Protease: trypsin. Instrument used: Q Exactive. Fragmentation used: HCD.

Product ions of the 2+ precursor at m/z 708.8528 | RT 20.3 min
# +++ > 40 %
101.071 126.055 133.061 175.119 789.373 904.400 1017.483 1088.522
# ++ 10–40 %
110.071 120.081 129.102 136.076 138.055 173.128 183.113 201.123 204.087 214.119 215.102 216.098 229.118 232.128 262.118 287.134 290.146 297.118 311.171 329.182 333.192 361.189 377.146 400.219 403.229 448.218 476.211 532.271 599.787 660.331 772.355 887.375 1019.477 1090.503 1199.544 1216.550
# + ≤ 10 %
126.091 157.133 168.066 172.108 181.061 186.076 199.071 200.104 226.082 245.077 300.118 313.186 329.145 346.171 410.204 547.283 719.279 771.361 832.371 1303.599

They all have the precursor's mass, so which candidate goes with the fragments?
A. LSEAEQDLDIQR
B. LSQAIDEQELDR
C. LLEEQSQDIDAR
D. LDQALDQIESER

(B)

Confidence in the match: firm
Assigned peaks: 175.119 [y1], 290.146 [y2], 403.229 [y3], 532.271 [y4], 660.331 [y5], 789.373 [y6], 904.400 [y7], 1017.483 [y8], 1088.522 [y9], 201.123 [b2], 329.182 [b3], 400.219 [b4], 771.361 [y6-18], 887.375 [y7-17], 1199.544 [y10-17], 599.787 [y10-18^2], 183.113 [b2-18], 311.171 [b3-18], 173.128 [a2], 172.108 [int(QA-28)], 200.104 [int(QA)], 216.098 [int(SQ)], 229.118 [int(ID)], 245.077 [int(DE)], 287.134 [int(SQA)], 313.186 [int(QAI)], 101.071 [imm(Q)]